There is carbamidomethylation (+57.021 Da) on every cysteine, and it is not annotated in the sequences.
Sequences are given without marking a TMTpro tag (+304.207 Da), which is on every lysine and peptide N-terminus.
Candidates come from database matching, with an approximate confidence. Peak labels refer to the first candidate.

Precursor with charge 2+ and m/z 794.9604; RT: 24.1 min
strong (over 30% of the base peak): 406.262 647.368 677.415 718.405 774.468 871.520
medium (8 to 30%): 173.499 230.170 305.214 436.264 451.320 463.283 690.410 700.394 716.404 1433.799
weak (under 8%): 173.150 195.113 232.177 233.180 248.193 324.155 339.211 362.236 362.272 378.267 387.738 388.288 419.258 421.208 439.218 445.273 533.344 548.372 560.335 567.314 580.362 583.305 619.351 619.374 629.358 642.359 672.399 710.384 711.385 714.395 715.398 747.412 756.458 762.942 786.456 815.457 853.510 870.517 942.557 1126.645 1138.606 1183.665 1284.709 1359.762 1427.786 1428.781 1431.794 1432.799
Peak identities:
internal-PP 195.113
tag ion 305.214
internal-PPE 324.155
a1+ 378.267
b1+ 406.262
internal-PPPE 421.208
y5++ 436.264
b2-H2O+ 445.273
y1+ 451.320
b2+ 463.283
b3+ 560.335
y2+ 580.362
a4+ 619.374
b4-H2O+ 629.358
b4+ 647.368
y3+ 677.415
a5+ 690.410
b5-H2O+ 700.394
b5+ 718.405
y4-H2O+ 756.458
y4+ 774.468
precursor-NH3++ 786.456
b6+ 815.457
y5-H2O+ 853.510
y5+ 871.520
y6+ 942.557
y8+ 1126.645
b9+ 1138.606
y9+ 1183.665
Best candidate: TGPSAPPPEK
Conf.: 0.99
Precursor mass error: -3.5 ppm | Share of listed intensity explained: 75% | Order taken from the database: none

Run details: The specimen is from Rattus norvegicus. Conditions of this sample: material: whole brain. Enzyme: trypsin. Mass spectrometer Orbitrap Fusion, fragmentation HCD.